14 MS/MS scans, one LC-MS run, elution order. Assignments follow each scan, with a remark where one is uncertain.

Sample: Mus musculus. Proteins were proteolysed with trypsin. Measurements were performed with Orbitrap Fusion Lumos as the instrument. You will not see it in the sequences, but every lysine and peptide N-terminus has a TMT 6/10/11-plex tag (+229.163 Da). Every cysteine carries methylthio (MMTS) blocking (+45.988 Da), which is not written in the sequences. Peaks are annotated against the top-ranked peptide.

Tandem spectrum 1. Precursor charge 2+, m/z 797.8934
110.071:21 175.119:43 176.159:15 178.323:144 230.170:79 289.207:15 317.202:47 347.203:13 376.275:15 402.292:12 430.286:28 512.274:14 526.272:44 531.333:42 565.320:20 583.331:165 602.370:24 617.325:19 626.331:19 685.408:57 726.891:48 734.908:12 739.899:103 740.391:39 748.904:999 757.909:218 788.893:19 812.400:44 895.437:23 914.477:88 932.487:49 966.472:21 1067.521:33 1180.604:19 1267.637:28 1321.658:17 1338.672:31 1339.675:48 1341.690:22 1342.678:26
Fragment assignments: 110.071 H immonium, 175.119 y1+, 230.170 intact tag, 289.207 a1+, 317.202 b1+, 347.203 y3+, 402.292 a2+, 430.286 b2+, 526.272 b9-H3PO4++, 531.333 b3+, 565.320 y5-H2O+, 583.331 y5+, 602.370 b4+, 626.331 b11-H3PO4++, 685.408 b5-H3PO4+, 748.904 p-H3PO4++, 788.893 p-H2O++, 812.400 y8+, 895.437 y9-H3PO4+, 914.477 b8-H3PO4+, 966.472 y10-H3PO4+, 1067.521 y11-H3PO4+, 1180.604 y12-H3PO4+
Call: SLTAT(ph)GGN(deam)HVTAR [90%]
Formula: C60[13C]4H109N19[15N]O25P; Monoisotopic mass: 1593.7715 Da; Neutral mass: 1593.772 Da

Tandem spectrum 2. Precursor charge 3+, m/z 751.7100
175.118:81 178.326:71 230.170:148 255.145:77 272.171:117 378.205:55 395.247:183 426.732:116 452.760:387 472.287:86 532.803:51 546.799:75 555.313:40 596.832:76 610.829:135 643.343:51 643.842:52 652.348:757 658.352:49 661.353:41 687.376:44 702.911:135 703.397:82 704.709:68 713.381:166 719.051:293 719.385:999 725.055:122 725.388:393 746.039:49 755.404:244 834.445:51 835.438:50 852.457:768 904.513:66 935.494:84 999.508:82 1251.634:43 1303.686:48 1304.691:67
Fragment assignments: 175.118 y1+, 230.170 intact tag, 255.145 y2-NH3+, 272.171 y2+, 378.205 y7++, 426.732 y8++, 472.287 y4+, 652.348 b8-H3PO4++, 658.352 y6+, 719.051 p-H3PO4+++, 746.039 p-NH3+++, 755.404 y7+, 834.445 y8-H2O+, 852.457 y8+, 935.494 y9-H2O+, 1251.634 y12-H2O+, 1303.686 b8-H3PO4+, 1304.691 b8-H3PO4+ M+1
Call: KS(ph)N(deam)DTSQTPPGETVPR [55%]; alternatively KSNDTSQT(ph)PPGETVPR as its M+1 isotope [25%]; alternatively KS(ph)NDTSQ(deam)TPPGETVPR [5%]
Neutral mass: 2252.108 Da

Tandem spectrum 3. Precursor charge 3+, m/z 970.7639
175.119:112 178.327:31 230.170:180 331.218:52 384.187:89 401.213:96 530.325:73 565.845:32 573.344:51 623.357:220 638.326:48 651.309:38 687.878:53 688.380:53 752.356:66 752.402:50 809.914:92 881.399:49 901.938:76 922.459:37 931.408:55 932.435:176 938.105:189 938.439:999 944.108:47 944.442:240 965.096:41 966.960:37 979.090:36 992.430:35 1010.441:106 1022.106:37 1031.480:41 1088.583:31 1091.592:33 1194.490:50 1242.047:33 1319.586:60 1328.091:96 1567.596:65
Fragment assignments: 175.119 y1+, 230.170 intact tag, 331.218 b1+, 384.187 y3-NH3+, 401.213 y3+, 651.309 y5+, 752.356 y6+, 881.399 y7+, 992.430 y8-H2O+, 1010.441 y8+, 1194.490 y10-H3PO4+, 1567.596 y13-H3PO4+
Call: TLQKEADEEDS(ph)DEETSYPER as its M+1 isotope [90%]
Formula: C112[13C]8H188N27[15N]2O52P; Monoisotopic mass: 2908.2905 Da; Neutral mass: 2909.270 Da (M+1 peak)

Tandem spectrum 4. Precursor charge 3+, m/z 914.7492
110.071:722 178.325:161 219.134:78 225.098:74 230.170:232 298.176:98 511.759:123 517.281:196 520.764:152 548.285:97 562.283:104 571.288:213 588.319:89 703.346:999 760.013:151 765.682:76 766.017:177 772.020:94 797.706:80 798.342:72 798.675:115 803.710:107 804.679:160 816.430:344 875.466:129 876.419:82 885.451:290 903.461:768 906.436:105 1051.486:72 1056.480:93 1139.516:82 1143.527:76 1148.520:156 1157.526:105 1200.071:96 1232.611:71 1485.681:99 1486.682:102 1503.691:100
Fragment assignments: 110.071 H immonium, 219.134 y2+, 225.098 internal-SH, 230.170 intact tag, 298.176 internal-PSL, 511.759 b8-H2O++, 517.281 b3+, 520.764 b8++, 562.283 b9-H2O++, 571.288 b9++, 588.319 b4+, 703.346 b5+, 804.679 y23+++, 816.430 b6+, 875.466 a7+, 885.451 b7-H2O+, 903.461 b7+, 1157.526 y23-H3PO4++, 1232.611 y12+, 1503.691 y15-H3PO4+
Call: TGEADLSHTSS(ph)DDESRAGTPSLVT [35%]; alternatively TGEADLSHTSSDDESRAGT(ph)PSLVT [25%]; alternatively TGEADLSHTS(ph)SDDESRAGTPSLVT [20%]
Neutral mass: 2741.226 Da

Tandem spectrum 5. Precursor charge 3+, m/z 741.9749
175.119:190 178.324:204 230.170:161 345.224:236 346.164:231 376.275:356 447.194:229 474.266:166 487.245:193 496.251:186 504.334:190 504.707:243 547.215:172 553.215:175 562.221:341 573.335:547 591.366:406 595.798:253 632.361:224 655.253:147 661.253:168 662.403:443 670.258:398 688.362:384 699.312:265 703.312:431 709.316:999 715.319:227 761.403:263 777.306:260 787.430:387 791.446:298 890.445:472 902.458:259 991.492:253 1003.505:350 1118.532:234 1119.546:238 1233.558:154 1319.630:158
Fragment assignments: 175.119 y1+, 230.170 intact tag, 345.224 y3+, 346.164 b4-H3PO4++, 447.194 b6-H3PO4++, 474.266 y4+, 504.707 b7-H3PO4++, 562.221 b8-H3PO4++, 573.335 y5+, 670.258 b10-H3PO4++, 688.362 y6+, 709.316 p-H3PO4+++, 777.306 b12-H3PO4++, 787.430 y7+, 902.458 y8+, 1003.505 y9+, 1118.532 y10+, 1233.558 y11+
Call: RCSS(ph)SDDDTDVDVEGLR [65%]; alternatively RCS(ph)SSDDDTDVDVEGLR [30%]
Neutral mass: 2222.903 Da

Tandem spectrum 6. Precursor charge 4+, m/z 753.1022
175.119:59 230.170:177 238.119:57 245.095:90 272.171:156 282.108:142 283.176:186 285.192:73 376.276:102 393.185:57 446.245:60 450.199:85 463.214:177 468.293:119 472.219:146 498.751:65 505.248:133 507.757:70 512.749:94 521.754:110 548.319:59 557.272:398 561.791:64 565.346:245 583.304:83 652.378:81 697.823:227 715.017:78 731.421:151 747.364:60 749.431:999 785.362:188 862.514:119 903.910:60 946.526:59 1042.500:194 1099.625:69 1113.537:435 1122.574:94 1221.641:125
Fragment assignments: 175.119 y1+, 230.170 intact tag, 245.095 internal-PM(ox), 272.171 y2+, 283.176 y5++, 393.185 b5++, 446.245 b2+, 463.214 b7-H3PO4++, 468.293 y4+, 512.749 b8-H3PO4++, 548.319 y5-NH3+, 565.346 y5+, 583.304 b3+, 652.378 y6+, 697.823 b12-H3PO4++, 731.421 y7-H2O+, 749.431 y7+, 785.362 b5+, 862.514 y8+, 1099.625 y11-CH4SO+
Call: SEHSN(deam)GT(ph)VAPDSPAADGPM(ox)LPSPPVPR [90%]
Formula: C122[13C]4H199N33[15N]O47PS; Monoisotopic mass: 3008.3790 Da; Neutral mass: 3008.380 Da

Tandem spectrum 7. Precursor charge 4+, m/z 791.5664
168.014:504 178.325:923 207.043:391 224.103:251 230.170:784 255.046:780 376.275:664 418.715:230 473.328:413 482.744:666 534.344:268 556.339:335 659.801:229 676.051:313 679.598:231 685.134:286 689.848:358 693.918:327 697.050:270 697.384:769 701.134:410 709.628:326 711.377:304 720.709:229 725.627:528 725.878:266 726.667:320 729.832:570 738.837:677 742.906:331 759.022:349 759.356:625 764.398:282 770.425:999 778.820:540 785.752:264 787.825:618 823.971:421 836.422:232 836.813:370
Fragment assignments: 168.014 y1+, 230.170 intact tag, 255.046 y2+, 418.715 b5-H3PO4++, 482.744 b6-H3PO4++, 556.339 b3-H3PO4+, 778.820 y15-H2O++, 787.825 y15++, 836.422 b5-H3PO4+, 836.813 b12-H2O++
Call: SRT(ph)LS(ph)QS(ph)SESGTLPSGPPGHTM(ox)EVSC [10%]; alternatively SRT(ph)LS(ph)QSSES(ph)GTLPSGPPGHTM(ox)EVSC [5%]; alternatively SRT(ph)LS(ph)QSSESGTLPS(ph)GPPGHTM(ox)EVSC [5%]; alternatively SRT(ph)LS(ph)QSS(ph)ESGTLPSGPPGHTM(ox)EVSC [5%]
Neutral mass: 3162.236 Da

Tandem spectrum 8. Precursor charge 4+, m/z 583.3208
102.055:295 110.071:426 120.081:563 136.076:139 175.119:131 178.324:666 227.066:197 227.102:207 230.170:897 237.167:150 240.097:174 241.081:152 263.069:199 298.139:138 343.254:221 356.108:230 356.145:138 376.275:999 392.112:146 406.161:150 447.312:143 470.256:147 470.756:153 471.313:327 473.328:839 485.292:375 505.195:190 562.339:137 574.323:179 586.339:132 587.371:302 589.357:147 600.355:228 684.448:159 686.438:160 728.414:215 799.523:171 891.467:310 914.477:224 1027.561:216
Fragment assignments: 102.055 E immonium, 230.170 intact tag, 237.167 y2++, 343.254 b1+, 376.275 y1+, 392.112 internal-DM(ox)E, 471.313 b2+, 473.328 y2+, 505.195 internal-IDM(ox)E, 586.339 y8-NH3++, 587.371 y3+, 600.355 b3+, 686.438 y4+, 728.414 b4+, 799.523 y5+, 914.477 b6+, 1027.561 b7+
Call: LQEQN(deam)AIDM(ox)EIIVNPK [95%]
Formula: C96[13C]8H174N22[15N]2O33S; Monoisotopic mass: 2329.2605 Da; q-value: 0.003; Neutral mass: 2329.254 Da

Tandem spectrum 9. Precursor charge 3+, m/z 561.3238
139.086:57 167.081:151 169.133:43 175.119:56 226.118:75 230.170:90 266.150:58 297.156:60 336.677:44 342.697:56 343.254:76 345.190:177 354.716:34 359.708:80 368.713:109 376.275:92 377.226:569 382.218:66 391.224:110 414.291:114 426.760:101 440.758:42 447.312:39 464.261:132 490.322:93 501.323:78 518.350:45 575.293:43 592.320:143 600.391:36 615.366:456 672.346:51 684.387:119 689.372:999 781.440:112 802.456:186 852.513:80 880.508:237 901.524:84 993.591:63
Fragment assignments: 139.086 internal-S(-h2o)P-CO, 167.081 internal-S(-h2o)P, 175.119 y1+, 226.118 internal-PQ, 230.170 intact tag, 266.150 internal-S(-h2o)PV, 297.156 internal-PQA, 336.677 y6-NH3++, 343.254 b1+, 345.190 y6++, 414.291 b2+, 464.261 y4+, 501.323 b3+, 575.293 y5-NH3+, 592.320 y5+, 615.366 b4+, 672.346 y6-NH3+, 684.387 b5+, 689.372 y6+, 781.440 b6+, 802.456 y7+, 852.513 a7+, 880.508 b7+, 901.524 y8+, 993.591 b8+
Call: LASNS(-h2o)PVLPQAFAR [90%]
Formula: C74[13C]4H125N20[15N]O20; Monoisotopic mass: 1680.9514 Da; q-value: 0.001; Neutral mass: 1680.950 Da

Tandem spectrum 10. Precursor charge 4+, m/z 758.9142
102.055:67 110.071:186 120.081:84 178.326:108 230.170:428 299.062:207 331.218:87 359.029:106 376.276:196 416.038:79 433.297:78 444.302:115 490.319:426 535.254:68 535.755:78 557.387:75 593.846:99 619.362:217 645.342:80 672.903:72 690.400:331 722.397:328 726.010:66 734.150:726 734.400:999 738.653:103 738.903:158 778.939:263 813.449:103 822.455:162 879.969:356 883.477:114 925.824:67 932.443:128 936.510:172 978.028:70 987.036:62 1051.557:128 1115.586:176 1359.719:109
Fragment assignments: 102.055 E immonium, 230.170 intact tag, 331.218 a1+, 376.276 y1+, 433.297 y2+, 490.319 y3+, 593.846 b6++, 619.362 y4+, 690.400 y5+, 722.397 b8++, 778.939 b9++, 813.449 b10-H2O++, 822.455 b10++, 879.969 b11++, 936.510 b12++, 978.028 b13-H2O++, 987.036 b13++, 1051.557 b14++, 1115.586 b15++
Call: ENKNLQ(deam)QEISDLTEQIAEGGK [35%]; alternatively EN(deam)KNLQQEISDLTEQIAEGGK [30%]; alternatively ENKN(deam)LQQEISDLTEQIAEGGK [25%]
Neutral mass: 3031.628 Da

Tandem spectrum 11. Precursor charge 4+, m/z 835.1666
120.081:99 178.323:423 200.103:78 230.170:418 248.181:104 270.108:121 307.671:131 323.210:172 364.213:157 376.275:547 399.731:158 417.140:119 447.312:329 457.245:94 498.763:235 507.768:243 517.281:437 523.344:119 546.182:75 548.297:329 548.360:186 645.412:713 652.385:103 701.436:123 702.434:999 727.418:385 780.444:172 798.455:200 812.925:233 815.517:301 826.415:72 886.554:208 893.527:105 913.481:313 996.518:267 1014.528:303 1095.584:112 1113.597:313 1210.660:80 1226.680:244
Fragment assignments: 200.103 internal-AQ, 230.170 intact tag, 323.210 y4++, 376.275 y1+, 447.312 y2+, 517.281 b3+, 548.360 y3+, 645.412 y4+, 702.434 y5+, 727.418 b5+, 780.444 b6-H2O+, 798.455 b6+, 815.517 y6+, 886.554 y7+, 913.481 b7+, 996.518 b8-H3PO4+, 1095.584 b9-H3PO4+
Call: SAEPLAN(deam)T(ph)VLASETEEEGNAQALGPTAK [90%]
Formula: C133[13C]8H232N33[15N]2O55P; Monoisotopic mass: 3336.6380 Da; Neutral mass: 3336.637 Da

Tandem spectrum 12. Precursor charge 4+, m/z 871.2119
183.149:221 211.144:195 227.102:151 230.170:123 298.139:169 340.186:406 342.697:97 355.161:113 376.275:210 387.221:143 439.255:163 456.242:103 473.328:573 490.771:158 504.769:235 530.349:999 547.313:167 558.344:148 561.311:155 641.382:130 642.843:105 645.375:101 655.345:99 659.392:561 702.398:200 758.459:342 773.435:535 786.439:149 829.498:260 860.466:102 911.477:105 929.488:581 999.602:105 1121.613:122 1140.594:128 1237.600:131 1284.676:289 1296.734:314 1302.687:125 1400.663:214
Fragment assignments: 183.149 internal-PL-CO, 211.144 internal-PL, 227.102 internal-PE, 230.170 intact tag, 298.139 internal-PEA, 340.186 internal-PLE, 355.161 internal-PEAG, 376.275 y1+, 439.255 internal-PLEV, 473.328 y2+, 530.349 y3+, 558.344 b4+, 641.382 y4-H2O+, 645.375 b5+, 659.392 y4+, 702.398 b6+, 758.459 y5+, 773.435 b7+, 829.498 y6+, 860.466 b8+, 929.488 b9-H2O+, 999.602 y8+, 1296.734 y11+, 1302.687 b12-H2O+
Call: GSALSGASSPLYPLEVS(ph)FLPEAGLAVQ(deam)GPK [90%]
Formula: C150[13C]8H252N33[15N]2O50P; Monoisotopic mass: 3480.8199 Da; Neutral mass: 3480.818 Da

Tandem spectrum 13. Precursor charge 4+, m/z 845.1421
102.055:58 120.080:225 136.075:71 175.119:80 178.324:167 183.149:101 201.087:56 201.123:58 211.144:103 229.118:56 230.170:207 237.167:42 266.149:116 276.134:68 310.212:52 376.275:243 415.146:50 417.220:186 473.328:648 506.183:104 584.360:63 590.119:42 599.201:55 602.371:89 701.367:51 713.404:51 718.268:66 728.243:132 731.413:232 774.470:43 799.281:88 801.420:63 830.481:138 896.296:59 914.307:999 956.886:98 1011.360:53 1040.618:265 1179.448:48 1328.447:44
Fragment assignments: 102.055 E immonium, 120.080 F immonium, 136.075 Y immonium, 183.149 internal-PL-CO, 201.087 internal-AE, 201.123 internal-TV, 211.144 internal-PL, 229.118 internal-VE, 230.170 intact tag, 237.167 y2++, 266.149 internal-PPA, 276.134 internal-FQ, 310.212 internal-PLV, 376.275 y1+, 415.146 internal-PPAC, 473.328 y2+, 584.360 y3-H2O+, 599.201 b3+, 602.371 y3+, 713.404 y4-H2O+, 728.243 b4+, 731.413 y4+, 799.281 b5+, 830.481 y5+, 896.296 b6-H2O+, 914.307 b6+, 1011.360 b7+, 1040.618 y7+, 1179.448 b9+, 1328.447 b10+
Call: CCAEAN(deam)PPACYGTVLAEFQPLVEEPK as its M+1 isotope [90%]
Formula: C141[13C]8H232N30[15N]2O44S6; Monoisotopic mass: 3375.5434 Da; Neutral mass: 3376.539 Da (M+1 peak)

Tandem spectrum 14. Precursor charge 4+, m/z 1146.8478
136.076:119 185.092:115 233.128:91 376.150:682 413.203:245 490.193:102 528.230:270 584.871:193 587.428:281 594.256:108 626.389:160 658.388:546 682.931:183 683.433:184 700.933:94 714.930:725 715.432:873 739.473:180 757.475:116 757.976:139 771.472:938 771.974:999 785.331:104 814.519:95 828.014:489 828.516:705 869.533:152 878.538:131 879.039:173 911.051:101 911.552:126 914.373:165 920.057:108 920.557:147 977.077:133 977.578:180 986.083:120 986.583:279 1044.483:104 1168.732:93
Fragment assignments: no assignments
Call: no confident match
Neutral mass: 4583.362 Da